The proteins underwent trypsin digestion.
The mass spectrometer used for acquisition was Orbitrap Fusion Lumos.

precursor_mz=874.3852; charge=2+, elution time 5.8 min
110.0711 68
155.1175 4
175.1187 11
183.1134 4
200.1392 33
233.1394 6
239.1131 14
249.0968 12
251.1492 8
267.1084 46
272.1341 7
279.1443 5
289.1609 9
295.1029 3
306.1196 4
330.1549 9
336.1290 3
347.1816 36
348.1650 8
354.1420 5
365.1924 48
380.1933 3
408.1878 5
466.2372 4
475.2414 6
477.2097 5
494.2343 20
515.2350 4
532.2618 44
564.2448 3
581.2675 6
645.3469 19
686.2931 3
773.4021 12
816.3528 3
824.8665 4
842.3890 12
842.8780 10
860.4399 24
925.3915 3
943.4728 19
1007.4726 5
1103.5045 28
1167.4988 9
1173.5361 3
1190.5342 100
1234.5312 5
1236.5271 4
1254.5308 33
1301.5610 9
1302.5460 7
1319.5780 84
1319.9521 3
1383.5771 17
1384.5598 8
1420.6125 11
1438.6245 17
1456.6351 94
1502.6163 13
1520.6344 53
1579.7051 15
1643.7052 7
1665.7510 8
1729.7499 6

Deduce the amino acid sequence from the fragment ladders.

In neutral form, the 2+ precursor at m/z 874.3852 has a mass of 1746.756 Da.

For the y series, read from the C-terminus and start from water plus a proton (19.018):
y1 175.1187: +156.1009 = R
y2 289.1609: +114.0422 = N
y3 475.2414: +186.0805 = W
y4 532.2618: +57.0204 = G
y5 645.3469: +113.0851 = L/I
y6 773.4021: +128.0552 = Q
y7 860.4399: +87.0378 = S
y8 1007.4726: +147.0327 = M(+15.99)
y9 1167.4988: +160.0262 = C(+57.02)
y10 1254.5308: +87.0320 = S
y11 1383.5771: +129.0463 = E
y12 1520.6344: +137.0573 = H
The last y ion falls 227.13 short of MH+, which corresponds to a mass that would fit A + R, or L/I + N, or Q + V

With a proton (1.007) as the starting point, the b ladder from the N-terminus reads:
b? 365.1924: +364.1851 = an unassigned stretch
b? 494.2343: +129.0419 = E
b? 581.2675: +87.0332 = S

These singly charged ions give only part of the sequence: [227.13 Da]HESC[Carbamidomethyl]M[Oxidation]SQLGWNR. Read L as L or I.

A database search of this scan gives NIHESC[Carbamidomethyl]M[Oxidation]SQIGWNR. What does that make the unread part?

227.13 = NI (calculated 227.127)
Whole peptide: calculated 1746.757 Da, measured 1746.756.

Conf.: near certain
Labelled peaks: 110.0711 [imm(H)] | 175.1187 [y1] | 200.1392 [a2] | 239.1131 [internal HE-CO] | 249.0968 [internal HE-H2O] | 251.1492 [internal IH] | 267.1084 [internal HE] | 272.1341 [y2-NH3] | 289.1609 [y2] | 336.1290 [internal HES-H2O] | 347.1816 [b3-H2O] | 348.1650 [b3-NH3] | 354.1420 [internal HES] | 365.1924 [b3] | 380.1933 [internal IHE] | 466.2372 [a4] | 475.2414 [y3] | 477.2097 [b4-NH3] | 494.2343 [b4] | 515.2350 [y4-NH3] | 532.2618 [y4] | 564.2448 [b5-NH3] | 581.2675 [b5] | 645.3469 [y5] | 773.4021 [y6] | 842.3890 [precursor-CH4SO(2+)] | 860.4399 [y7] | 943.4728 [y8-CH4SO] | 1007.4726 [y8] | 1103.5045 [y9-CH4SO] | 1167.4988 [y9] | 1190.5342 [y10-CH4SO] | 1236.5271 [y10-H2O] | 1254.5308 [y10] | 1319.5780 [y11-CH4SO] | 1383.5771 [y11] | 1456.6351 [y12-CH4SO] | 1502.6163 [y12-H2O] | 1520.6344 [y12]